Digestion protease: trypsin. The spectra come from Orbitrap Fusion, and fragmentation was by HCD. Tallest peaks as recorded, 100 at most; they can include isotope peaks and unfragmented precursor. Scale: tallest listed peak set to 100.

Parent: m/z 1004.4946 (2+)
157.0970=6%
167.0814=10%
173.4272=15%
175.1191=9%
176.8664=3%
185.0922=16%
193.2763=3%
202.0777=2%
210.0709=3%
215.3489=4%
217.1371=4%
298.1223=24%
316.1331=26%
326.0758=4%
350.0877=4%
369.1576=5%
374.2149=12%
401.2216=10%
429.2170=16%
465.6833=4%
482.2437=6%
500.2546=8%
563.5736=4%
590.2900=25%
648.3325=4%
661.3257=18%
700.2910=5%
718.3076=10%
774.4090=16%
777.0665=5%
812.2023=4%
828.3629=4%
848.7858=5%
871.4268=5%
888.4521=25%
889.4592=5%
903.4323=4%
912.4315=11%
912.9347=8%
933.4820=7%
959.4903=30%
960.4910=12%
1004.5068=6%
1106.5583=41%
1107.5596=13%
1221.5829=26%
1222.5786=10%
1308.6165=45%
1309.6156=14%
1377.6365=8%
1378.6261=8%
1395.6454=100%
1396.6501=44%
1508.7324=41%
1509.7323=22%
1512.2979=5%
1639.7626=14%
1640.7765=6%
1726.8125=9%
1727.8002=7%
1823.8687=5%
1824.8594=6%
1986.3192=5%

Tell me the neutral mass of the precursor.
Evaluating 2 × (m/z − 1.00728) gives 2006.975 Da.

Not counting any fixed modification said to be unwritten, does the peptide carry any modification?
No.

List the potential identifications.
* IAPSMLSSDFANLASEAQR, 99%

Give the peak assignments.
mz,ion
157.0970,int PS-CO
167.0814,int PS-H2O
175.1191,y1
185.0922,int PS
298.1223,int PSM-H2O
316.1331,int PSM
374.2149,y3
429.2170,int PSML
482.2437,b5-H2O
500.2546,b5
590.2900,y5
661.3257,y6
774.4090,y7
871.4268,y8-NH3
888.4521,y8
889.4592,y8+i
903.4323,y17-H2O^2
912.4315,y17^2
912.9347,y17^2+i
959.4903,y9
960.4910,y9+i
1106.5583,y10
1107.5596,y10+i
1221.5829,y11
1222.5786,y11+i
1308.6165,y12
1309.6156,y12+i
1377.6365,y13-H2O
1378.6261,y13-NH3
1395.6454,y13
1396.6501,y13+i
1508.7324,y14
1509.7323,y14+i
1639.7626,y15
1640.7765,y15+i
1726.8125,y16
1823.8687,y17
1824.8594,y17+i